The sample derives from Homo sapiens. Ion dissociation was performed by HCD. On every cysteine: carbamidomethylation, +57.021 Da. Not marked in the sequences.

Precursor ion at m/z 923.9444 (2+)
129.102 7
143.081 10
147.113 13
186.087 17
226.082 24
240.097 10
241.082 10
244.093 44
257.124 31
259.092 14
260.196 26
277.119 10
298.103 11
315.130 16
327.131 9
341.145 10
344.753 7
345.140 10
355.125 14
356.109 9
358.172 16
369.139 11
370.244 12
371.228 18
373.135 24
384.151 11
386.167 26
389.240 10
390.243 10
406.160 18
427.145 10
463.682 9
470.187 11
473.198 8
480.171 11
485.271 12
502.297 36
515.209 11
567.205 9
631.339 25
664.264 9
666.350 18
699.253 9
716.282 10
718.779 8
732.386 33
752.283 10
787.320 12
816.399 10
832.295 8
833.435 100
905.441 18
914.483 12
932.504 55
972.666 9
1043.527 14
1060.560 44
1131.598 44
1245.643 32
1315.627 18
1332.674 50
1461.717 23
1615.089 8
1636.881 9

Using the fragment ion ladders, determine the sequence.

The 2+ precursor ion, m/z 923.9444, has neutral mass 1845.874 Da.

The y ions, taken from the C-terminus, build up from water plus a proton (19.018):
y1 147.113: +128.095 = K
y2 260.196: +113.083 = L/I
y4 502.297: +242.101 = a gap consistent with N + Q
y5 631.339: +129.042 = E
y6 732.386: +101.047 = T
y7 833.435: +101.049 = T
y8 932.504: +99.069 = V
y9 1060.560: +128.056 = Q
y10 1131.598: +71.038 = A
y11 1245.643: +114.045 = N
y12 1332.674: +87.031 = S
y13 1461.717: +129.043 = E
From the last y ion to the intact peptide (MH+): 385.16 = residues not identified by this step

b ions, from the N-terminus, starting at a proton (1.007):
b2 143.081: +142.074 = a mass that would fit A + A
b3 257.124: +114.043 = N
b4 386.167: +129.043 = E
b5 515.209: +129.042 = E
b7 716.282: +201.073 = a gap consistent with N + S
b8 787.320: +71.038 = A

The steps fix [142.074]NEESNAQVTTE[242.101]LK, where a mass stands for residues that they leave open. Mass does not tell L from I, so L stands for either.

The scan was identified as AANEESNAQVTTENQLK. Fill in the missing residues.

142.074 = AA (calculated 142.074)
242.101 = NQ (calculated 242.102)
Whole peptide: calculated 1845.870 Da, measured 1845.874.

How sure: 99%
Peaks accounted for: 129.10 = y1-H2O; 143.08 = b2; 147.11 = y1; 186.09 = int. AN; 226.08 = int. NE-H2O; 240.10 = b3-NH3; 241.08 = int. EE-H2O; 244.09 = int. NE; 257.12 = b3; 259.09 = int. EE; 260.20 = y2; 315.13 = int. ANE; 327.13 = int. TEN-H2O; 345.14 = int. TEN; 355.13 = int. NEE-H2O; 358.17 = a4; 369.14 = b4-NH3; 370.24 = y3-H2O; 371.23 = y3-NH3; 373.14 = int. NEE; 386.17 = b4; 473.20 = int. TENQ; 485.27 = y4-NH3; 502.30 = y4; 515.21 = b5; 631.34 = y5; 699.25 = b7-NH3; 716.28 = b7; 732.39 = y6; 787.32 = b8; 833.44 = y7; 932.50 = y8; 1043.53 = y9-NH3; 1060.56 = y9; 1131.60 = y10; 1245.64 = y11; 1332.67 = y12; 1461.72 = y13